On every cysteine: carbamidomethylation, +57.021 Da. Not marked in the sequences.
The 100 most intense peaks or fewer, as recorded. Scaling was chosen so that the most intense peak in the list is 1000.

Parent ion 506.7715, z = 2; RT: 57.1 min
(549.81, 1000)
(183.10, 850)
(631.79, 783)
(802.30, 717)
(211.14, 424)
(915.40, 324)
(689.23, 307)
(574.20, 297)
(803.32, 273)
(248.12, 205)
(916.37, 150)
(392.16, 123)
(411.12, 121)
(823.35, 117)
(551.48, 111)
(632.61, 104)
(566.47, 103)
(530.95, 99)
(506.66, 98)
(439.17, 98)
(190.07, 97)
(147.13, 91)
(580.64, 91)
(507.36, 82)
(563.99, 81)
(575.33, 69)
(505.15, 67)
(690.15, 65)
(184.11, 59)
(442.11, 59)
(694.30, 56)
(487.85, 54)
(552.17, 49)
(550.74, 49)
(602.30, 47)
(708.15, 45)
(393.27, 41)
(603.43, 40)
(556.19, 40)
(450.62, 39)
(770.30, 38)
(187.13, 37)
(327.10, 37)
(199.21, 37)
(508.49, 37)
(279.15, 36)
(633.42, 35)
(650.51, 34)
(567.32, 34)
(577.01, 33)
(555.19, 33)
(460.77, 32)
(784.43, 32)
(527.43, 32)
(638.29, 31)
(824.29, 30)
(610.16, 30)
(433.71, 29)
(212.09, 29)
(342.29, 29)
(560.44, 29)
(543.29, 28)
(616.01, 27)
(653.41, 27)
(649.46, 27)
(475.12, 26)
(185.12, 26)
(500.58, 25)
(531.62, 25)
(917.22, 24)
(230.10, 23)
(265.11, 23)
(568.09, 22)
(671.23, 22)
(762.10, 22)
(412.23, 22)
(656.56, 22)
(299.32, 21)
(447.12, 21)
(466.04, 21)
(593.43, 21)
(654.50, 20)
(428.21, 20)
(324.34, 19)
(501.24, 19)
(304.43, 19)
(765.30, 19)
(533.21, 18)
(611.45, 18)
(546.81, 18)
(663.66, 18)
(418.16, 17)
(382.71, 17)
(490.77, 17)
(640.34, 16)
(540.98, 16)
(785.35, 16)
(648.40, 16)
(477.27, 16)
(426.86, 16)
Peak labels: 147.13: y1, 248.12: y2, 411.12: y3, 574.20: y4, 689.23: y5, 802.30: y6, 915.40: y7, 211.14: b2, 439.17: b4, 602.30: b5, 765.30: b6, 230.10: y2-H2O, 556.19: y4-H2O, 671.23: y5-H2O, 183.10: a2, 412.23: y3 iso1, 575.33: y4 iso1, 690.15: y5 iso1, 803.32: y6 iso1, 916.37: y7 iso1
Rank 1: PLIDYYTK (prob. 0.99)
PTMs: none | Precursor error: +0.7 ppm | Matched intensity: 46% | Cleavages seen: 7 of 7 | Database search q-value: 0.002 | Organism: Filifactor alocis | Order not fixed by the main ion series: none

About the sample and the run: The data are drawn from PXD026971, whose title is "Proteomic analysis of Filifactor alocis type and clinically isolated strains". The sample analysed here came from Filifactor alocis. Conditions of this sample: material: cells; medium: fastidious anaerobe agar; time: 3 days; extract: tryptic digest (PreOmics iST). Proteolysis was carried out with trypsin. MS instrument: Orbitrap Fusion | fragmentation: HCD. The fragment scans are low resolution (about ±0.5 m/z).